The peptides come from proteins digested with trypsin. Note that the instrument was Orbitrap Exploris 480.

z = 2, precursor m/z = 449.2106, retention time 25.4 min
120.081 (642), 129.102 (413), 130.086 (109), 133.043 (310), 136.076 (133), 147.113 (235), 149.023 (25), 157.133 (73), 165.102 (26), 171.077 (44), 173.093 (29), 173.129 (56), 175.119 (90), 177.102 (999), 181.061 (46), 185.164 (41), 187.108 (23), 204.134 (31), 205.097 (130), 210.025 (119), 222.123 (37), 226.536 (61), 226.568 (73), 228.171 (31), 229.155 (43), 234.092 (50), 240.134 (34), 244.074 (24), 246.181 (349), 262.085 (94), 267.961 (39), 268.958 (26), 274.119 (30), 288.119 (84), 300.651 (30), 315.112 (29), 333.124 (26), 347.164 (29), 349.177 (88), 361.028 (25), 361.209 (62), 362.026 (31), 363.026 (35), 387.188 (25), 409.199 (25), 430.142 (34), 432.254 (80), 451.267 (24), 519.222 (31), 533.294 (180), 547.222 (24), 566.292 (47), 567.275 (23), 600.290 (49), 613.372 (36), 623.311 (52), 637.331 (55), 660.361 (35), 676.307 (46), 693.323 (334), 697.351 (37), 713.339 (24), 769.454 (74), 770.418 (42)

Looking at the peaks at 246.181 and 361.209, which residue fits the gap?
With a residue mass of 115.027, aspartate (D) matches the gap of 115.028.

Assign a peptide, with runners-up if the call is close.
GFC(cam)TADVK - very strong, 98%

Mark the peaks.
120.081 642 imm. F
129.102 413 y1-18
130.086 109 y1-17
133.043 310 imm. C(cam)
136.076 133 ?
147.113 235 y1
149.023 25 ?
157.133 73 ?
165.102 26 ?
171.077 44 ?
173.093 29 int(TA)
173.129 56 ?
175.119 90 ?
177.102 999 a2
181.061 46 ?
185.164 41 ?
187.108 23 ?
204.134 31 ?
205.097 130 b2
210.025 119 ?
222.123 37 ?
226.536 61 ?
226.568 73 ?
228.171 31 y2-18
229.155 43 y2-17
234.092 50 int(C(cam)T-28)
240.134 34 ?
244.074 24 int(C(cam)T-18)
246.181 349 y2
262.085 94 int(C(cam)T)
267.961 39 ?
268.958 26 ?
274.119 30 ?
288.119 84 int(TAD)
300.651 30 ?
315.112 29 int(C(cam)TA-18)
333.124 26 int(C(cam)TA)
347.164 29 y6^2
349.177 88 ?
361.028 25 ?
361.209 62 y3
362.026 31 ?
363.026 35 ?
387.188 25 int(TADV)
409.199 25 ?
430.142 34 ?
432.254 80 ?
451.267 24 ?
519.222 31 ?
533.294 180 y5
547.222 24 ?
566.292 47 ?
567.275 23 ?
600.290 49 ?
613.372 36 ?
623.311 52 ?
637.331 55 ?
660.361 35 ?
676.307 46 ?
693.323 334 y6
697.351 37 ?
713.339 24 ?
769.454 74 ?
770.418 42 ?

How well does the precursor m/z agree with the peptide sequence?
The calculated value is m/z 449.2104, and the resulting error is +0.5 ppm.

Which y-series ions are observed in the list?
y1, y2, y3, y5 and y6.

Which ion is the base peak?
That's a2 at m/z 177.102, in other words the first 2 residues (GF), charge 1+, minus CO.

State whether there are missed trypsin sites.
There are none.